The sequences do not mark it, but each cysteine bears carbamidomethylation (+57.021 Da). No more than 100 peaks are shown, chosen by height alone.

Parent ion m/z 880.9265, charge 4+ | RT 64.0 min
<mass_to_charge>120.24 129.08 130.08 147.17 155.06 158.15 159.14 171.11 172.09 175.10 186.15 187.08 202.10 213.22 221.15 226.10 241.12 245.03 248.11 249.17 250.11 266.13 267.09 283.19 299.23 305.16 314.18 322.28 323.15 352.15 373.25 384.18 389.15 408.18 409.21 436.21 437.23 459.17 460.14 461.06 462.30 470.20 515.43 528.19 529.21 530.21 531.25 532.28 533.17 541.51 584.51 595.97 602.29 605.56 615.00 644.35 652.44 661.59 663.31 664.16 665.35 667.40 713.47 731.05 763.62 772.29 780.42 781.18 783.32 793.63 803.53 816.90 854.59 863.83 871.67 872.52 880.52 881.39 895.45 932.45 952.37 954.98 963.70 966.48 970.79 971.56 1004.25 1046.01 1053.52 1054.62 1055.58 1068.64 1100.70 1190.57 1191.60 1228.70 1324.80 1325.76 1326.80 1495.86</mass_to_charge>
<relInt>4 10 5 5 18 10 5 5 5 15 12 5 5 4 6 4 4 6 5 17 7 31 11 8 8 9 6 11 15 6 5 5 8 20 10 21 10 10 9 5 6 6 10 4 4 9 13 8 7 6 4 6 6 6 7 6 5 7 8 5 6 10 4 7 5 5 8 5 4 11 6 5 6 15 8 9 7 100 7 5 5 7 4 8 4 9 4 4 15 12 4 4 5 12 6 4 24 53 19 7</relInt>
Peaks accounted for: 1053.52 [y9], 175.10 [y1], 1054.62 [y9 isotope], 186.15 [b2], 1190.57 [y10], 793.63 [y14^2], 322.28 [y2], 158.15 [a2 or y1-17], 667.40 [y5], 305.16 [y2-17], 966.48 [y8], 780.42 [b7 or b15^2], 895.45 [y7], 731.05 [b14^2], 1191.60 [y10 isotope], 314.18 [b3], 595.97 [y10^2], 652.44 [y11^2], 1100.70 [b21-18^2], 226.10 [y3^2], 120.24 [imm(F)]
Candidate peptides: {"NAQEAHEAIRPAGDVFQTPGQLHSALDTDEFR": "98%"}
Chemical formula: C151H230N46O52; Calculated monoisotopic mass: 3519.6767 Da; Precursor mass error: +0.0 ppm; Taxon: Mycolicibacterium smegmatis; Neutral mass: 3519.677 Da

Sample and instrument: The origin of the sample is Mycolicibacterium smegmatis. The sample: material: whole cells; medium: Middlebrook 7H9; time: mid-exponential phase (OD600 0.8); genotype: nagA deletion mutant. Enzyme: trypsin. The mass spectrometer was Orbitrap Fusion. Fragment m/z values are accurate only to about 0.5.